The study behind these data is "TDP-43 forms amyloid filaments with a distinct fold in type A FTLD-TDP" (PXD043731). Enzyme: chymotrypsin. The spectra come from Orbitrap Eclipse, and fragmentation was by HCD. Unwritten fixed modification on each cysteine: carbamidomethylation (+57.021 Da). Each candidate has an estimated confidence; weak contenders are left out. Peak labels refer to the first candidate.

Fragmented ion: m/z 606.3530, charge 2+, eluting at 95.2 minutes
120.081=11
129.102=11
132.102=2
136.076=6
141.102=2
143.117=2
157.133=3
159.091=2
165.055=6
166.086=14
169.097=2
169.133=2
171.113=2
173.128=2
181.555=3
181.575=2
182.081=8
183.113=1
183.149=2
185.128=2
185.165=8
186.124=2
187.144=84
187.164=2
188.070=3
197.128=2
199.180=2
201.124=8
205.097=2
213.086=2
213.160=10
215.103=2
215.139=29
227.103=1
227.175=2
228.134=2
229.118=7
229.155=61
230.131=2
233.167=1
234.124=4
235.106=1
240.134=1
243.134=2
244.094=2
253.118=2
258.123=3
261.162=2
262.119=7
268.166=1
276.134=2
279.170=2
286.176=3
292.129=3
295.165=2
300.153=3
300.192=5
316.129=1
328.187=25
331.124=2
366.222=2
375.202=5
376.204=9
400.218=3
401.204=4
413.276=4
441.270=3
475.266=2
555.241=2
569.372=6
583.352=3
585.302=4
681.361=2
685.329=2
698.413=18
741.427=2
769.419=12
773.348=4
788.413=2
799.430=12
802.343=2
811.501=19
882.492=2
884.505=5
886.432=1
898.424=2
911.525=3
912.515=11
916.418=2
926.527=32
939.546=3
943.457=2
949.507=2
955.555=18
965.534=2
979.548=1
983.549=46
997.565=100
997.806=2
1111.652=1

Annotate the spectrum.
y1 at 132.102; internal AP-CO at 141.102; internal LA-CO at 157.133; internal AP at 169.097; internal LA at 185.128; a2 at 187.144; b2-H2O at 197.128; internal DI-CO at 201.124; b2 at 215.139; internal DI at 229.118; y2 at 229.155; internal IE at 243.134; b3-H2O at 268.166; b3 at 286.176; internal LAD at 300.153; y3 at 300.192; b7++ at 400.218; b4 at 401.204; y4 at 413.276; y5 at 569.372; y6 at 698.413; b7 at 799.430; y7 at 811.501; b8 at 912.515; y8 at 926.527; a9 at 955.555; b9-H2O at 965.534; y9-H2O at 979.548; b9 at 983.549; y9 at 997.565

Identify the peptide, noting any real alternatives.
1. TLADIERIAPL (confidence 99%)

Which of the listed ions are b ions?
b2, b3, b4, b7, b8 and b9.

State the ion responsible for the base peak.
m/z: 997.565 | Ion: y9 | Description: the last 9 residues (ADIERIAPL), charge 1+

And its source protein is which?
Electrogenic aspartate/glutamate antiporter SLC25A12, mitochondrial (SLC25A12, O75746), residues 285 to 295 (other genes whose proteins hold it: 1).

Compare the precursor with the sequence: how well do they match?
Calculated m/z: 606.3533; error: -0.6 ppm.